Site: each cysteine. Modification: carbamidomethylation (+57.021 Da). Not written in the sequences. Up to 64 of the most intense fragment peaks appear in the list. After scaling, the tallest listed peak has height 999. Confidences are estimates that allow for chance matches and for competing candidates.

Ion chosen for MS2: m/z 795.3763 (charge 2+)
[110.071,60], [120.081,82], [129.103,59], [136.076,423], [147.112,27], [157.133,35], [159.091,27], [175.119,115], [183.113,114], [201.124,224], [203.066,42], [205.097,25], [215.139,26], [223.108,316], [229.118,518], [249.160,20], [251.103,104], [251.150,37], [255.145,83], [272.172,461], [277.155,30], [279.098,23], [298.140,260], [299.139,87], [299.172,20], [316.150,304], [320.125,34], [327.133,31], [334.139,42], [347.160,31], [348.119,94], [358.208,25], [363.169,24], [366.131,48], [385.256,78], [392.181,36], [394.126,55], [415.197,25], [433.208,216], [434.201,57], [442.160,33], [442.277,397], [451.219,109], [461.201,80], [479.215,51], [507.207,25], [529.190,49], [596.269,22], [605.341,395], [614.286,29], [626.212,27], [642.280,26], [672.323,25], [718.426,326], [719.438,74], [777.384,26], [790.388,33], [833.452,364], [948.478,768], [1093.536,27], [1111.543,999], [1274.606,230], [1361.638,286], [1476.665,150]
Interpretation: LDSYYDDLYGLPR
Chance of being right: 99%
Alternative assignments: none in contention
PTMs: none | Molecular formula: C73H104N16O24 | Calculated mass: 1588.7409 Da | Protein: Formylmethanofuran dehydrogenase subunit A (EHO51_19140, A0A3G8MBG9) | Residues: 510-522 | Measured neutral mass: 1588.738 Da | Residues the ladder does not order: none
Fragment ions: 136.076 = immonium Y; 175.119 = y1; 201.124 = a2; 203.066 = int(DS); 223.108 = int(SY-CO); 229.118 = b2; 249.160 = int(LY-CO); 251.103 = int(SY); 255.145 = y2-NH3; 272.172 = y2; 277.155 = int(LY); 279.098 = int(YD); 298.140 = b3-H2O; 299.139 = int(YY-CO); 316.150 = b3; 327.133 = int(YY); 348.119 = int(DSY-H2O); 366.131 = int(DSY); 385.256 = y3; 392.181 = int(DLY); 394.126 = int(YDD); 442.160 = int(YYD); 442.277 = y4; 451.219 = a4; 461.201 = b4-H2O; 479.215 = b4; 507.207 = int(YDDL); 529.190 = int(DSYY); 605.341 = y5; 614.286 = a5; 642.280 = b5; 672.323 = y11-H2O++; 718.426 = y6; 833.452 = y7; 948.478 = y8; 1093.536 = y9-H2O; 1111.543 = y9; 1274.606 = y10; 1361.638 = y11; 1476.665 = y12

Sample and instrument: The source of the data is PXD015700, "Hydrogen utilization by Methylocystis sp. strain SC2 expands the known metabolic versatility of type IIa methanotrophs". Source organism: Methylocystis hydrogenophila. The sample: strain: SC2; material: cells. Digestion enzyme: trypsin. The instrument in this experiment was Q Exactive.